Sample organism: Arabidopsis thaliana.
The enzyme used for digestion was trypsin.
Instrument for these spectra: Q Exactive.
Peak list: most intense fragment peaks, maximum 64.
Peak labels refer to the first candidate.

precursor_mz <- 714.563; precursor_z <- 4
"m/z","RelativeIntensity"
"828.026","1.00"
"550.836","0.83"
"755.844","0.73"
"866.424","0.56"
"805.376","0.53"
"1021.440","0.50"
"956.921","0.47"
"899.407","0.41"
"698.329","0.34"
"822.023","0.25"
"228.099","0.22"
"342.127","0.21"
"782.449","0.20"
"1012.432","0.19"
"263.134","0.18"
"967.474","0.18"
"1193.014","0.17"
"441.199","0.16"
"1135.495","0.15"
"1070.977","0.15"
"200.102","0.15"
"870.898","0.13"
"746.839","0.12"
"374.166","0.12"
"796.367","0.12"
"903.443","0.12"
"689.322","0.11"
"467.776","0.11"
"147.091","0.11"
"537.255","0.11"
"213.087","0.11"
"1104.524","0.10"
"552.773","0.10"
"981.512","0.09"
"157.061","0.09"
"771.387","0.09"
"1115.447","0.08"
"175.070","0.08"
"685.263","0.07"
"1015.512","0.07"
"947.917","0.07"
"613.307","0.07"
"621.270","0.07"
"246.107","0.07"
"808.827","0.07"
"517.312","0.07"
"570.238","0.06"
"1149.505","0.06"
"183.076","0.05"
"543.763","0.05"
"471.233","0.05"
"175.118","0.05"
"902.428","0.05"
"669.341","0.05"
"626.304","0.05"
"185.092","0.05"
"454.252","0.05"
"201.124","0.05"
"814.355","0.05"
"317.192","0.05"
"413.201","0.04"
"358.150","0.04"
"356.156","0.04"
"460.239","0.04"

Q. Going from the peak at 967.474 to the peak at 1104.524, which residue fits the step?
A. Observed 137.050, residue mass 137.059, matched to histidine (H).

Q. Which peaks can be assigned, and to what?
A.
y1: 175.118
y3: 317.192
y4: 454.252
y7: 866.424
y8: 967.474
y9: 1104.524
y9++: 552.773
y10++: 626.304
y12++: 698.329
y13++: 755.844
y14++: 805.376
y14+++: 537.255
y15++: 870.898
y16++: 899.407
y17++: 956.921
y18++: 1021.440
y19++: 1070.977
y20++: 1135.495
y21++: 1193.014
y22+++: 828.026
b2: 175.070
b3: 246.107
b4: 374.166
b8: 814.355
b11: 1115.447
y9-H2O++: 543.763
y12-H2O++: 689.322
y13-H2O++: 746.839
y14-H2O++: 796.367
y17-H2O++: 947.917
y18-H2O++: 1012.432
b2-H2O: 157.061
b3-H2O: 228.099
b4-H2O: 356.156
internal-PD-CO: 185.092
internal-AQ: 200.102
internal-PD: 213.087
internal-PDE: 342.127
internal-PDEV: 441.199
internal-PDEVE: 570.238
internal-PDEVED: 685.263

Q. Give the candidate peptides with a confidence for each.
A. SSAQPDEVEDGMVDGSFHTPEWHAAR, near certain, 99%

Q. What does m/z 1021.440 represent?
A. The ion at m/z 1021.440 is y18++, corresponding to the last 18 residues (EDGMVDGSFHTPEWHAAR), charge 2+.

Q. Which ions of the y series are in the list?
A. y1, y3, y4, y7, y8, y9, y10, y12, y13, y14, y15, y16, y17, y18, y19, y20, y21 and y22.